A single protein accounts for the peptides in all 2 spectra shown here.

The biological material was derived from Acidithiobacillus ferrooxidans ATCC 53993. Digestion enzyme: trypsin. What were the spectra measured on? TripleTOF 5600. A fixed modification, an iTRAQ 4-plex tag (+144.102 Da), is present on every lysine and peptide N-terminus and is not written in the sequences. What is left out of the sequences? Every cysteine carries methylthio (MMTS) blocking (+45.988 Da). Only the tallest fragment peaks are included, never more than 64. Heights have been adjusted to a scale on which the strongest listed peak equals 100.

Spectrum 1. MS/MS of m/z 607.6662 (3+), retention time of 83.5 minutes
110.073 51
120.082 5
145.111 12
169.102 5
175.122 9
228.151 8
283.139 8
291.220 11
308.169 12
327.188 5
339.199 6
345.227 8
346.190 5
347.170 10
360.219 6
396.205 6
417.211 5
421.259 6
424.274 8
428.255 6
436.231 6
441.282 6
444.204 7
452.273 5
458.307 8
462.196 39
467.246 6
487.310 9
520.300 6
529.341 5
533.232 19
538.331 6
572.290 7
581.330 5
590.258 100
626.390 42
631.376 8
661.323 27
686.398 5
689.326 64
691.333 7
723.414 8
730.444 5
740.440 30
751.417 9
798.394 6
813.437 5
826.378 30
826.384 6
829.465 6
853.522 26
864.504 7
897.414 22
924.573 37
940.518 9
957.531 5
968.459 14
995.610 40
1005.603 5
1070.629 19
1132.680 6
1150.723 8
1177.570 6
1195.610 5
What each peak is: imm H = 110.073; intact tag = 145.111; y1 = 175.122; int(NPA) = 283.139; y3 = 345.227; b2 = 347.170; y4-17 = 441.282; y4 = 458.307; b3 = 462.196; y5 = 529.341; b4 = 533.232; b5 = 590.258; y6 = 626.390; b6 = 689.326; y7-17 = 723.414; y7 = 740.440; a7 = 798.394; b7 = 826.384; y8 = 853.522; b8 = 897.414; y9 = 924.573; b9 = 968.459; y10 = 995.610; y11 = 1132.680; b11-18 = 1177.570
Assignment: SDDAGVHAALNPALGLR [0.99]

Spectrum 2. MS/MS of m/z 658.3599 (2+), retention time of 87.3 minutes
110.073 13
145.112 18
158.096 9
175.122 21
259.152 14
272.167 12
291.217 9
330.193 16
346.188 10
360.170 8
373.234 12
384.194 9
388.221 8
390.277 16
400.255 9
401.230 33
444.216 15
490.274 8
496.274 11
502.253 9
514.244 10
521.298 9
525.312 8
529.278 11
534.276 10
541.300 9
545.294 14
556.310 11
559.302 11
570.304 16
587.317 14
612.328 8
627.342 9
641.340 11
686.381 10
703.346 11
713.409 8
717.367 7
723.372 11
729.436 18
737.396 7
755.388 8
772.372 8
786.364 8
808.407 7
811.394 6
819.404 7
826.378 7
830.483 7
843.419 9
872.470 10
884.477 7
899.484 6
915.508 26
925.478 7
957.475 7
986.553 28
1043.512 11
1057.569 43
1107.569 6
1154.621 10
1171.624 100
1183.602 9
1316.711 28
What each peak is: intact tag = 145.112; y1-17 = 158.096; y1 = 175.122; b1 = 259.152; b2 = 330.193; a3 = 373.234; b3-17 = 384.194; b3 = 401.230; y4 = 545.294; b4 = 587.317; y6 = 729.436; b7 = 899.484; y7 = 915.508; y8 = 986.553; y9 = 1057.569
Assignment: NAAWAIQLER [0.99]

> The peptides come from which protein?
Phosphoenolpyruvate-protein phosphotransferase (ptsP, A0A2W1KF51).

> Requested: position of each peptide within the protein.
NAAWAIQLER (102-111), SDDAGVHAALNPALGLR (346-362).

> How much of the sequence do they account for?
27 of 570 residues (5%).